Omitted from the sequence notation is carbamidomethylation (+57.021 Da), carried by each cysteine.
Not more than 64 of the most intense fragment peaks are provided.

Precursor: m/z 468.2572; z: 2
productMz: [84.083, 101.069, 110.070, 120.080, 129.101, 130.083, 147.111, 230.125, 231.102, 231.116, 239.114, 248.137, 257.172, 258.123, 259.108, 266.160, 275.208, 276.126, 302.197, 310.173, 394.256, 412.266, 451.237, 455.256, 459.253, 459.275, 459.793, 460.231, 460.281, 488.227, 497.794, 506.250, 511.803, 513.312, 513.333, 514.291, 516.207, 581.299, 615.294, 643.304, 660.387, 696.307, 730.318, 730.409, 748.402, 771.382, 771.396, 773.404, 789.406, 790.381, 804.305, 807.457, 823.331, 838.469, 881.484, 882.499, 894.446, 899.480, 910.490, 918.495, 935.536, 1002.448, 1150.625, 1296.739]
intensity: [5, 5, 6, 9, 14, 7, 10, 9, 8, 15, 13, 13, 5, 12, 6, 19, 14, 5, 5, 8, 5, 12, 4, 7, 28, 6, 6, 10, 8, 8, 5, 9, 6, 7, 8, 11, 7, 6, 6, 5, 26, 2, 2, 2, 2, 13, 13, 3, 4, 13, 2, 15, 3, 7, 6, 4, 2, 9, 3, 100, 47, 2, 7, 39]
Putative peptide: QFFTHKK (99%)
PTMs: none | Elemental formula: C45H66N12O10 | Theoretical neutral mass: 934.5025 Da | Intensity explained: 31% | Backbone bonds with an ion: 6 of 6 | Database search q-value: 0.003 | Residues whose order the peaks leave open: none
Fragment assignments: 147.11 y1, 275.21 y2, 412.27 y3, 513.31 y4, 660.39 y5, 807.46 y6, 789.41 b6, 129.10 y1-18, 394.26 y3-18, 258.12 b2-18, 259.11 b2-17, 506.25 b4-18, 643.30 b5-18, 771.40 b6-18, 248.14 a2, 459.25 parent-18^2, 110.07 Imm-H, 120.08 Imm-F

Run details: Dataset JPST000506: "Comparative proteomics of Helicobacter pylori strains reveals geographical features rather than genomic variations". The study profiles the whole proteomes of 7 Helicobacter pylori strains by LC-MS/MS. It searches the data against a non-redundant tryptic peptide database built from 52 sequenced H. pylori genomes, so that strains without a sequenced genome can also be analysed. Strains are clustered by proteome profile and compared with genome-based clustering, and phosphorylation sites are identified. Conditions of this sample: organism: Helicobacter pylori. The digest was prepared with trypsin.